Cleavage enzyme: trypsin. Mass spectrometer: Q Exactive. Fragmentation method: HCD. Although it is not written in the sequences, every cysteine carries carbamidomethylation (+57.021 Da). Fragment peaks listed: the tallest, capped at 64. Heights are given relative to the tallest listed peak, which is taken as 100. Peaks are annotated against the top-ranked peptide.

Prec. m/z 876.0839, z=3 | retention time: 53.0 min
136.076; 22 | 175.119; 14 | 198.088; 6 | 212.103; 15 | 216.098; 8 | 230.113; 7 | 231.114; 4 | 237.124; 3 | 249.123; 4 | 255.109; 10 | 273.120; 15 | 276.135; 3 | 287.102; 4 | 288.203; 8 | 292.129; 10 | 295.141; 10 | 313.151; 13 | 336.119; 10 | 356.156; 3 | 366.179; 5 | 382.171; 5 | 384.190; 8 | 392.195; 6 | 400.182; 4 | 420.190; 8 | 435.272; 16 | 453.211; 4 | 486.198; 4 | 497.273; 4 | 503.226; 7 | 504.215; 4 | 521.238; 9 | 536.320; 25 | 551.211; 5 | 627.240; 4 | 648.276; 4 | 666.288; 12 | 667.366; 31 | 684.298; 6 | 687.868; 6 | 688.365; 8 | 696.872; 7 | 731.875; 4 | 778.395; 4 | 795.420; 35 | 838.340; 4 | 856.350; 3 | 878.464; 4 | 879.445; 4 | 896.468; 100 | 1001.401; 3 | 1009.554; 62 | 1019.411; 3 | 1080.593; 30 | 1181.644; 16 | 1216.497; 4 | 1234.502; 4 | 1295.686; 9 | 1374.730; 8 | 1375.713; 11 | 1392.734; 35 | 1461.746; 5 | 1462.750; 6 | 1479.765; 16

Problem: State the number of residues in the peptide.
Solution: 23 amino acid residues.

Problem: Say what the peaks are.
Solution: [(136.08, "imm(Y)"), (175.12, "y1"), (198.09, "int. SQ-H2O"), (212.10, "int. PN"), (216.10, "int. SQ"), (230.11, "int. TQ"), (231.11, "int. FT-H2O"), (249.12, "int. FT"), (255.11, "b3-H2O"), (273.12, "b3"), (276.14, "int. QF"), (288.20, "y2"), (292.13, "int. YQ"), (295.14, "int. QSP-H2O"), (313.15, "int. QSP"), (336.12, "int. YGD"), (384.19, "int. PNTA"), (392.20, "a4"), (400.18, "int. SPNT"), (420.19, "b4"), (435.27, "y3"), (497.27, "int. PNTAI"), (503.23, "b5-H2O"), (504.22, "b5-NH3"), (521.24, "b5"), (536.32, "y4"), (666.29, "b6-H2O"), (667.37, "y5"), (684.30, "b6"), (687.87, "y12-H2O 2+"), (688.37, "y12-NH3 2+"), (696.87, "y12 2+"), (731.88, "y13-NH3 2+"), (778.40, "y6-NH3"), (795.42, "y6"), (838.34, "b8-H2O"), (856.35, "b8"), (878.46, "y7-H2O"), (879.45, "y7-NH3"), (896.47, "y7"), (1001.40, "b9-H2O"), (1009.55, "y8"), (1019.41, "b9"), (1080.59, "y9"), (1181.64, "y10"), (1216.50, "b11-H2O"), (1234.50, "b11"), (1295.69, "y11"), (1374.73, "y12-H2O"), (1375.71, "y12-NH3"), (1392.73, "y12"), (1461.75, "y13-H2O"), (1462.75, "y13-NH3"), (1479.77, "y13")]

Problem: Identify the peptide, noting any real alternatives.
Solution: GSQFTYGDYQSPNTAITQMTFLR (very strong, 99%)

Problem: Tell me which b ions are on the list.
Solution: b3, b4, b5, b6, b8, b9 and b11.

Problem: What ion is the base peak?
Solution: The ion y7 gives the peak at m/z 896.468; it corresponds to the last 7 residues (TQMTFLR), charge 1+.

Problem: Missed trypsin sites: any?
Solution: Zero missed sites.

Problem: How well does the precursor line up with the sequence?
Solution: The m/z calculates to 876.0796, so the error is +4.9 ppm.